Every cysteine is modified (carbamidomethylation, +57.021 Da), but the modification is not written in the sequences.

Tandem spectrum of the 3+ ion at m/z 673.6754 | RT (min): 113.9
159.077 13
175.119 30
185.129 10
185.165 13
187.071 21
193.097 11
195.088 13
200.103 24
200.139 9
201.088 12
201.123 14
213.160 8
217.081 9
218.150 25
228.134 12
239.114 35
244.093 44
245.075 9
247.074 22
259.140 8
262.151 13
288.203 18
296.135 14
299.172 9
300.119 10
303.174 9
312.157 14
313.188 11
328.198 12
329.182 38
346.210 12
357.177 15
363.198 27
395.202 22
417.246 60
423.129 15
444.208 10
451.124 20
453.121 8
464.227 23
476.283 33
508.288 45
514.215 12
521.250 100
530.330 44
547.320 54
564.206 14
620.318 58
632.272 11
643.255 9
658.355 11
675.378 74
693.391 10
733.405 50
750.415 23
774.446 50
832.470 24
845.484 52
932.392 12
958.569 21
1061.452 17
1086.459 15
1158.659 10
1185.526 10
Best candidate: MDISNATQAELAVQAITSR [99%]
Chemical formula: C83H143N25O31S | Calculated mass: 2018.0103 Da | Precursor mass error: -2.9 ppm | Matched intensity: 30% | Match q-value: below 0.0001 | Source protein: DNA topoisomerase 1 (topA, Q5LNX4) | Observed mass: 2018.004 Da | Order not fixed by the main ion series: M1-D2, I3-A6, T7-E10
Fragment ions:
* 175.119 = y1
* 247.074 = b2
* 262.151 = y2
* 299.172 = AVQ internal
* 313.188 = QAI internal
* 363.198 = y3
* 476.283 = y4
* 547.320 = y5
* 632.272 = b6
* 658.355 = y6-NH3
* 675.378 = y6
* 774.446 = y7
* 845.484 = y8
* 958.569 = y9
* 1061.452 = b10
Likely co-fragmented peptide: DAGISPSDVDEVVLVGGMTR [z=3] - b2 187.071, b3 244.093, b4 357.177, b5 444.208, y4 464.227, y5 521.250, y6 620.318, y7 733.405, y8 832.470, b11 1086.459, b12 1185.526

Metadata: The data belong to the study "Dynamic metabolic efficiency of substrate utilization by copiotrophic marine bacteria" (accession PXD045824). The study's record names Alteromonas macleodii and Ruegeria pomeroyi DSS-3. Two copiotrophic marine bacteria, Ruegeria pomeroyi DSS-3 and Alteromonas macleodii MIT1002, were grown in batch culture on glucose, acetate, or both at equal carbon equivalents. Growth, uptake, respiration and gene and protein expression were followed through the growth cycle to understand determinants of bacterial growth and carbon use efficiency. Proteomes of biological triplicates were measured by label-free LC-MS/MS. Conditions of this sample: strain: DSS-3; material: cells; medium: acetate. The digesting enzyme was trypsin. The experiment used Orbitrap Fusion as its mass spectrometer.